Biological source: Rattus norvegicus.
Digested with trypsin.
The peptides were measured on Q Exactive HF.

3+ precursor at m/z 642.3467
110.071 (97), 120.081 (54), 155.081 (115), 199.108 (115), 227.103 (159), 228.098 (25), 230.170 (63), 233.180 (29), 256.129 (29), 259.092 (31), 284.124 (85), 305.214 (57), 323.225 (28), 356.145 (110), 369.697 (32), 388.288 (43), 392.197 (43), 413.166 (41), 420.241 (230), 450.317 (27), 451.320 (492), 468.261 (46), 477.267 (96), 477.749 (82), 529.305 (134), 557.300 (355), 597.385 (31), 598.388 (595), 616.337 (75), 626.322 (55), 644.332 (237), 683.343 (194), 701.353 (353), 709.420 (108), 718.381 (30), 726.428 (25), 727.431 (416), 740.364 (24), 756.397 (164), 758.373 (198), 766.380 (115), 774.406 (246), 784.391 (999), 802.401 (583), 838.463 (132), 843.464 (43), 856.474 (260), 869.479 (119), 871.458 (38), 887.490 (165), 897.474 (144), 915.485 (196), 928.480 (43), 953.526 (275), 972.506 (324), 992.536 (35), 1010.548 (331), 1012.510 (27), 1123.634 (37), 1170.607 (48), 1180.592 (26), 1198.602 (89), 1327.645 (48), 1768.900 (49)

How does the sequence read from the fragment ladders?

A neutral mass of 1924.018 Da follows from the precursor at m/z 642.3467 with charge 3+.

The y ladder begins at 19.018 (water plus a proton) and is read from the C-terminus:
y1 451.320: +432.302 = K(+304.21)
y2 598.388: +147.068 = F
y3 727.431: +129.043 = E
y4 856.474: +129.043 = E
y5 953.526: +97.052 = P
y6 1010.548: +57.022 = G
y7 1123.634: +113.086 = L/I
Taking the last y ion from MH+ leaves 801.39 = a stretch that the mass alone does not identify

From the N-terminus, the b series, with one proton (1.007) as its origin:
b1 420.241: +419.234 = D with the terminal +304.21
b2 557.300: +137.059 = H
b3 644.332: +87.032 = S
b4 701.353: +57.021 = G
b5 802.401: +101.048 = T
b6 915.485: +113.084 = L/I
b7 972.506: +57.021 = G
b9 1198.602: +226.096 = a gap (could be E + P, in either order)
b10 1327.645: +129.043 = E
Last b ion to MH+ minus water: 579.37 = a gap (could be F + K(+304.21), in either order)

The peptide (tmtpro)-DHSGTLGPEEFK(tmtpro) is the match, with a theoretical mass of 1924.019 Da. Telling L from I takes more than these masses.

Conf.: very high
Annotation: imm H (110.07) | imm F (120.08) | internal GP (155.08) | internal PE-CO (199.11) | internal PE (227.10) | internal EE (259.09) | internal GPE (284.12) | cleaved tag (305.21) | internal PEE (356.15) | internal GPEE (413.17) | b1 (420.24) | y1 (451.32) | y5-H2O²⁺ (468.26) | y5²⁺ (477.27) | b7-H2O²⁺ (477.75) | a2 (529.31) | b2 (557.30) | y2 (598.39) | a3 (616.34) | b3-H2O (626.32) | b3 (644.33) | b4-H2O (683.34) | b4 (701.35) | y3-H2O (709.42) | y3 (727.43) | a5 (774.41) | b5-H2O (784.39) | b5 (802.40) | y4-H2O (838.46) | y4 (856.47) | a6 (887.49) | b6-H2O (897.47) | b6 (915.49) | y5 (953.53) | b7 (972.51) | y6-H2O (992.54) | y6 (1010.55) | y7 (1123.63) | a9 (1170.61) | b9-H2O (1180.59) | b9 (1198.60) | b10 (1327.65)